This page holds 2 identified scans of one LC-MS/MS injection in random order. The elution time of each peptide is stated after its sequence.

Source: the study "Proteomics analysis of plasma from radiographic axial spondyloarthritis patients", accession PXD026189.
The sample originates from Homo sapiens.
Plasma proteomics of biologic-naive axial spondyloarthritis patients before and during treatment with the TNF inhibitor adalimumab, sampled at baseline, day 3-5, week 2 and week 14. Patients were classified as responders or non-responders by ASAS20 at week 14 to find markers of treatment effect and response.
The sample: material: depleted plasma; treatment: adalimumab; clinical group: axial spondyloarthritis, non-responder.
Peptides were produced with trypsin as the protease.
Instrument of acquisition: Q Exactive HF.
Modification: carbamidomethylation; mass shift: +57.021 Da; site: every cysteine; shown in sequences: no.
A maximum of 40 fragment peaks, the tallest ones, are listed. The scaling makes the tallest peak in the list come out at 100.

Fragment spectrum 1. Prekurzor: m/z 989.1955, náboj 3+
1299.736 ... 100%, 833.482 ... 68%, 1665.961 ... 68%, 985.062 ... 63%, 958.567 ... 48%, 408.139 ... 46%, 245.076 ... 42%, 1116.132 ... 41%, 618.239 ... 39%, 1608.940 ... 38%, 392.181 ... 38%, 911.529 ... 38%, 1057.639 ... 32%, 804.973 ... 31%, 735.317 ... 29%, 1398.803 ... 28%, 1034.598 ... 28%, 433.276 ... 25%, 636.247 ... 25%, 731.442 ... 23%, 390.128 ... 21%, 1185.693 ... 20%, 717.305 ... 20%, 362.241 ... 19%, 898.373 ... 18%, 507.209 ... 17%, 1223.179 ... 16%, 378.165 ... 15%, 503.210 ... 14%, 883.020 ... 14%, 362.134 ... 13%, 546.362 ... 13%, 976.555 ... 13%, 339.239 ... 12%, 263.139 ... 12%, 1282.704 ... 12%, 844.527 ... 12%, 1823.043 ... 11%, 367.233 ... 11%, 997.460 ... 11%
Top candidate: EDYLDVYVFGVGPLVNQVNINALASKK
P(correct): 99%
Assigned peaks:
362.241  y3
433.276  y4
546.362  y5
731.442  y7
844.527  y8
958.567  y9
1057.639  y10
1185.693  y11
1299.736  y12
1398.803  y13
1608.940  y15
804.973  y15++
1665.961  y16
833.482  y16++
883.020  y17++
911.529  y18++
985.062  y19++
1034.598  y20++
1116.132  y21++
1223.179  y23++
245.076  b2
408.139  b3
636.247  b5
735.317  b6
898.373  b7
1282.704  y12-NH3
976.555  y19-NH3++
390.128  b3-H2O
503.210  b4-H2O
618.239  b5-H2O
717.305  b6-H2O
263.139  int(VY)
367.233  int(VGPL)
378.165  int(DVY)
392.181  int(DYL)
507.209  int(DYLD)
Recorded at 86.3 min

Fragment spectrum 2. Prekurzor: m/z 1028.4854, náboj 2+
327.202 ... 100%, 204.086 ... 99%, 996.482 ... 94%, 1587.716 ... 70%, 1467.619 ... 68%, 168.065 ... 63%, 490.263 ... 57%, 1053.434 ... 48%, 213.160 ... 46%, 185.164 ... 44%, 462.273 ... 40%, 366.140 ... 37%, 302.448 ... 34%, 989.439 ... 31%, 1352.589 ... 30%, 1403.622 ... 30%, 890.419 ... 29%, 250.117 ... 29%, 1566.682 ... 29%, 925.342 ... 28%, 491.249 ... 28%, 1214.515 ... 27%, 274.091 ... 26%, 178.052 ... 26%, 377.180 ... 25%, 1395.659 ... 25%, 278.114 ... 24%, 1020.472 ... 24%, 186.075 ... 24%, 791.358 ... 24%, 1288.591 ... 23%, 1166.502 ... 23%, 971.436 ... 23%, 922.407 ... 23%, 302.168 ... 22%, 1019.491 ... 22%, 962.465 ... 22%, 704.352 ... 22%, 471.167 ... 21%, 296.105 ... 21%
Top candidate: VLNYVDWIKKEM(+15.99)EEED
P(correct): 99%
Assigned peaks:
925.342  y7
1053.434  y8
1166.502  y9
1352.589  y10
1467.619  y11
1566.682  y12
922.407  y14++
213.160  b2
327.202  b3
490.263  b4
704.352  b6
890.419  b7
989.439  y8-CH4SO
1288.591  y10-CH4SO
1403.622  y11-CH4SO
185.164  a2
996.482  precursor-CH4SO++
1019.491  precursor-H2O++
377.180  int(NYV)
Recorded at 71.5 min